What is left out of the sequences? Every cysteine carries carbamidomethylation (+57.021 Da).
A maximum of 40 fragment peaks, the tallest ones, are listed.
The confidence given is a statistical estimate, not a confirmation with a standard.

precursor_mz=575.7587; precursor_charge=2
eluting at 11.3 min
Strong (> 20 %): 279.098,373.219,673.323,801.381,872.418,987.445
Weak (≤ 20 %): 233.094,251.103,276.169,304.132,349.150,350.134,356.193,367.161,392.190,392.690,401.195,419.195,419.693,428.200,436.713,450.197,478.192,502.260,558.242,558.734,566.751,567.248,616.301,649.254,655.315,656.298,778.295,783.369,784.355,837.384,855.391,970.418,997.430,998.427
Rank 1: YDAQGNEPTR
Probability: 0.99
Competing matches: none found
Molecular formula: C47H71N15O19; Monoisotopic mass: 1149.5051 Da; Error: -1.9 ppm; Matched intensity: 91%; Neutral mass: 1149.503 Da
Identified fragments: 251.103 a2; 276.169 y2; 279.098 b2; 350.134 b3; 356.193 y3-NH3; 373.219 y3; 392.190 y7-H2O²⁺; 401.195 y7²⁺; 428.200 y8-NH3²⁺; 436.713 y8²⁺; 450.197 a4; 478.192 b4; 502.260 y4; 566.751 parent-H2O²⁺; 567.248 parent-NH3²⁺; 616.301 y5; 649.254 b6; 655.315 y6-H2O; 656.298 y6-NH3; 673.323 y6; 778.295 b7; 783.369 y7-H2O; 784.355 y7-NH3; 801.381 y7; 855.391 y8-NH3; 872.418 y8; 970.418 y9-NH3; 987.445 y9

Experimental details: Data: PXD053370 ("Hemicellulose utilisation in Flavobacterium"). The analysed material came from Flavobacterium sp. F52. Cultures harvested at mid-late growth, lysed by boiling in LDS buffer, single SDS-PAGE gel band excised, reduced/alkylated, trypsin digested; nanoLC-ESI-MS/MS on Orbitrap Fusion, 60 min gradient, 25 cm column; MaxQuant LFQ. Conditions of this sample: strain: DSM2064 (UW101); material: whole cells; medium: minimal A medium with xyloglucan. Peptides were produced with trypsin as the protease. MS/MS acquired on Orbitrap Fusion.